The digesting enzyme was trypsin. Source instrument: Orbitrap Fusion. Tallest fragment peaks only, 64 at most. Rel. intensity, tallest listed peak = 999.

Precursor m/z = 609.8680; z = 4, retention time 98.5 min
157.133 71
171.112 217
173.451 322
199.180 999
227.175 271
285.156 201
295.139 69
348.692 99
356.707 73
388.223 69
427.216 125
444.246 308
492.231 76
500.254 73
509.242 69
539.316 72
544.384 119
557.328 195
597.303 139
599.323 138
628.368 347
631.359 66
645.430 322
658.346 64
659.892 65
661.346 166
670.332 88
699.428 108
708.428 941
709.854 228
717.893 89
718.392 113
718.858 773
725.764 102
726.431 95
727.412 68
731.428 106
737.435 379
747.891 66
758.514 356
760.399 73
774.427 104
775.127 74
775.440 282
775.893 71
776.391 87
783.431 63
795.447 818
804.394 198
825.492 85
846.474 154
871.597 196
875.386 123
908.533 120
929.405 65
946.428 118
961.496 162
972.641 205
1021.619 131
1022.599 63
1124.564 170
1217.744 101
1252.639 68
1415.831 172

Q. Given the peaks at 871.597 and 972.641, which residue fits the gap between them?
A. Observed difference: 101.044. Matching residue: threonine (T). Residue mass: 101.048.

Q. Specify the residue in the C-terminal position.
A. K (lysine).

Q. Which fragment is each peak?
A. y5 at 544.384 | y6 +T at 645.430 | y7 +L at 758.514 | y8 +I at 871.597 | y9 +T at 972.641 | y12 +GST at 1217.744 | y13^2 +T at 659.892 | y14 +P at 1415.831 | y14^2 at 708.428 | y22^3 at 737.435 | y23^3 +I at 775.127 | b2 +LI at 227.175 | b7 at 726.431 | b8 +V at 825.492 | b10 +PV at 1021.619 | b16^2 at 783.431 | y14-H2O^2 at 699.428 | b16-H2O^2 at 774.427 | a2 at 199.180 | IG internal at 171.112

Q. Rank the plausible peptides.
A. LIGSAQRVPVPTGSTTILTAVVKK
Match confidence: 0.99

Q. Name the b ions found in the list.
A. b2, b7, b8, b10 and b16.

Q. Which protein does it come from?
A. Glyceraldehyde-3-phosphate dehydrogenase (gap, A0A3E2VDK0, Enterocloster citroniae), residues 235 to 258 (not unique: other genes encoding it, 3).

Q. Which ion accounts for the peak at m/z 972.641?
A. Ion: y9. m/z: 972.641. Corresponds to the last 9 residues (TILTAVVKK), charge 1+.

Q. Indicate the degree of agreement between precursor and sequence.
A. Calculated m/z: 609.8692; error: -1.9 ppm.